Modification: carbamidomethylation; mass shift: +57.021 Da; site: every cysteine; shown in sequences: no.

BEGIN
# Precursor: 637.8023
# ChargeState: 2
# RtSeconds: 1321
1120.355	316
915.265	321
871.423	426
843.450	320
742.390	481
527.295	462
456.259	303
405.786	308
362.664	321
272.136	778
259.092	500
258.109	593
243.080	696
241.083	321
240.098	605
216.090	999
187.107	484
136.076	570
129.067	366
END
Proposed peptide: RN[Deamidated]ALASQEQQE
P(correct): 98%
Not ruled out: -
Modified residues: deamidation on N2 | Theoretical neutral mass: 1273.5899 Da | Error: +0.1 ppm | Intensity explained: 39% | Cleavages seen: 5 of 10 | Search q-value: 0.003 | Species: Aspergillus fumigatus
Identified fragments: {"b2": 272.136, "y2-18": 258.109, "y2-17": 259.092, "b7": 742.390, "b5": 527.295, "b8": 871.423, "b4": 456.259}

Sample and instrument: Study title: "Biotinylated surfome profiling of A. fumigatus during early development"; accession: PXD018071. Source organism: Aspergillus fumigatus CEA10. Recorded for this sample: strain: CEA10; extract: SDS buffer extract. The proteins had been digested by trypsin. Recorded on Q Exactive HF.